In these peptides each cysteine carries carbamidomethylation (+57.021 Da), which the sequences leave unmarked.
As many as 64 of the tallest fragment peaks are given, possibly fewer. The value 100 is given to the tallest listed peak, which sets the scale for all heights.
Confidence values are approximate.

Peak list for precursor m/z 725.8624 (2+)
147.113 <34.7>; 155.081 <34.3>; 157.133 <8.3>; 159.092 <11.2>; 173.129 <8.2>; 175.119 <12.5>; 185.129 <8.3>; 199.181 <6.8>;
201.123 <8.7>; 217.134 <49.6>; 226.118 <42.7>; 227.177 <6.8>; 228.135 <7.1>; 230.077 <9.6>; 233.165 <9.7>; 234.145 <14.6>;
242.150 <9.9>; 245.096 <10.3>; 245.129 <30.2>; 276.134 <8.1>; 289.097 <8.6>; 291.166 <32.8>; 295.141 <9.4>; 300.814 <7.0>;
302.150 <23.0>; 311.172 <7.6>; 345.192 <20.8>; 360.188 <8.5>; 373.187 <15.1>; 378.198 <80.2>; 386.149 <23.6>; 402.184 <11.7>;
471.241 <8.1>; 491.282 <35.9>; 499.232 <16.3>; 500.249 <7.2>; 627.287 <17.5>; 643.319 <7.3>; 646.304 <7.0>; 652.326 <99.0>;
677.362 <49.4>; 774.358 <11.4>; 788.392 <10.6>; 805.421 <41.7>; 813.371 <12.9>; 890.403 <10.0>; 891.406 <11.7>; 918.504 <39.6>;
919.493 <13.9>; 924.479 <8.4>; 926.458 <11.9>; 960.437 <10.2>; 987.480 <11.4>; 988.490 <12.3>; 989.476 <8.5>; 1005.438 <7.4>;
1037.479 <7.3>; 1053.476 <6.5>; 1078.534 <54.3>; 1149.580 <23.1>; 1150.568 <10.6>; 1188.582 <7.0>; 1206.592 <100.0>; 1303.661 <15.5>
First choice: FPGACLQWLSGSK
Probability: 99%
Close rivals: none
Explained intensity: 78% | Bonds covered: 12 of 12 | Measured neutral mass: 1449.710 Da | Order taken from the database: none
What each peak is:
* 147.11 = y1
* 234.15 = y2
* 291.17 = y3
* 378.20 = y4
* 491.28 = y5
* 677.36 = y6
* 805.42 = y7
* 918.50 = y8
* 1078.53 = y9
* 1149.58 = y10
* 1206.59 = y11
* 652.33 = y12(2+)
* 245.13 = b2
* 302.15 = b3
* 373.19 = b4
* 646.30 = b6
* 774.36 = b7
* 960.44 = b8
* 360.19 = y4-H2O
* 788.39 = y7-NH3
* 1188.58 = y11-H2O
* 643.32 = y12-H2O(2+)
* 217.13 = a2
* 345.19 = a4
* 155.08 = internal PG
* 173.13 = internal LS-CO
* 201.12 = internal LS
* 226.12 = internal PGA
* 242.15 = internal LQ
* 289.10 = internal GAC
* 386.15 = internal PGAC
* 402.18 = internal CLQ
* 499.23 = internal PGACL
* 627.29 = internal PGACLQ
* 159.09 = imm. W

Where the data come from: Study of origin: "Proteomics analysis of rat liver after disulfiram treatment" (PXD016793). Organism(s): Rattus norvegicus. The protease here was trypsin. Instrument: Q Exactive; fragmentation: HCD.